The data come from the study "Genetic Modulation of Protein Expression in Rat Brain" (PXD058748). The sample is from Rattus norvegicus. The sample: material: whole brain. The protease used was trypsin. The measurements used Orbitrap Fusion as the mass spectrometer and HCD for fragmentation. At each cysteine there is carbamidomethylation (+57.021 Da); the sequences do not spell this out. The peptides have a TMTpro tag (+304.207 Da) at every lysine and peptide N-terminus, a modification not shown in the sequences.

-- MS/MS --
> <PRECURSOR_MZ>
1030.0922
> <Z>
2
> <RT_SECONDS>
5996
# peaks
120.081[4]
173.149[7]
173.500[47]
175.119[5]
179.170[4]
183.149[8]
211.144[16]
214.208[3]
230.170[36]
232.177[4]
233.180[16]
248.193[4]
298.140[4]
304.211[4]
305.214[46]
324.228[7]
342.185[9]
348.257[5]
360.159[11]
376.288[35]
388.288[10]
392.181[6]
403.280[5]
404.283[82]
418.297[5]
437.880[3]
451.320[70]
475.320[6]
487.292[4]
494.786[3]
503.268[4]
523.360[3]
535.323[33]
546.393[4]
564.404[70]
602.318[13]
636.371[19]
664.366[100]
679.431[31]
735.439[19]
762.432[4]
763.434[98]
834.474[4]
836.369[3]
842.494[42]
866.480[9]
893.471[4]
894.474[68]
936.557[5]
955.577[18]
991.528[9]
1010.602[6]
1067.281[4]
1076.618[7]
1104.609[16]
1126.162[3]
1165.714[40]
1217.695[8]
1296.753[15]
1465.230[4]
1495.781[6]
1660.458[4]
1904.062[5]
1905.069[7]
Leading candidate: VMEVMPLIYDLK - very strong, 99%
Mods: only the fixed ones
Formula: C83[13C]14H161N15[15N]4O24S2
Calculated monoisotopic mass: 2058.1754 Da
Precursor error: -2.7 ppm
Explained intensity: 80%
Bonds covered: 11 of 11
Protein match: Pyruvate dehydrogenase phosphatase regulatory subunit, mitochondrial (Pdpr, A0A8I5ZQQ3)
Protein's organism: Rattus norvegicus
Precursor neutral mass: 2058.170 Da
Order taken from the database: none
Fragment matches:
mz,ion
664.366,b3
763.434,b4
404.283,b1
564.404,y2
451.320,y1
894.474,b5
305.214,cleaved tag
842.494,y4
1165.714,y7
376.288,a1
535.323,b2
679.431,y3
735.439,a4
636.371,a3
955.577,y5
1104.609,b7
211.144,int PL
1296.753,y8
602.318,int PLIYD
360.159,int MEV
991.528,b6
342.185,int MPL
866.480,a5
1217.695,b8
183.149,int PL-CO
324.228,int PLI
1076.618,a7
1495.781,b10
392.181,int IYD
487.292,int PLIY
546.393,y2-H2O